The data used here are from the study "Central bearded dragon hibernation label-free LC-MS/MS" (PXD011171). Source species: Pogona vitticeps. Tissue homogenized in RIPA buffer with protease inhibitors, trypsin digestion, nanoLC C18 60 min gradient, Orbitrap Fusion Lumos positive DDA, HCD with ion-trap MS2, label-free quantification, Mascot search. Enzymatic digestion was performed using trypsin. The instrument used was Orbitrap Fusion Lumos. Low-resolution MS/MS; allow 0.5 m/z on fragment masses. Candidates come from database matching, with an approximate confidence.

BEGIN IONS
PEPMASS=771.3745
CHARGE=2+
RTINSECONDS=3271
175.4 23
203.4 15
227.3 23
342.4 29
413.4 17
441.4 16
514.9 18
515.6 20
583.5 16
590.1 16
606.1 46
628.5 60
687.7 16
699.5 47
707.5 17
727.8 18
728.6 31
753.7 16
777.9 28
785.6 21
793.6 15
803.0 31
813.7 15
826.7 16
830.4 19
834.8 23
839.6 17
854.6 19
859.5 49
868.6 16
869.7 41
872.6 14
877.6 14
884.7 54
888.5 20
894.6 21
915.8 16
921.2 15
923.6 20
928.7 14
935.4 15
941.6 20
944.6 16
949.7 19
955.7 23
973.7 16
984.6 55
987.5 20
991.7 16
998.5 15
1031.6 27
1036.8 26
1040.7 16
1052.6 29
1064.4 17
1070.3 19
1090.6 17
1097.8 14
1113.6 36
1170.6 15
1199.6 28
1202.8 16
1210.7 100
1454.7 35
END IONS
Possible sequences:
- AMEPEDVAAPAVWR | 99%
Molecular formula: C68H104N18O21S
Calculated monoisotopic mass: 1540.7344 Da
Matched intensity: 25%
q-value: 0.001
Protein: Protein phosphatase 1 regulatory subunit (PPP1R12C, A0ABM5EI55)
Taxon: Pogona vitticeps
Measured neutral mass: 1540.734 Da
Fragment ions:
* 606.1 = y11++
* 628.5 = y5
* 699.5 = y6
* 869.7 = y8
* 984.6 = y9
* 1113.6 = y10
* 1210.7 = y11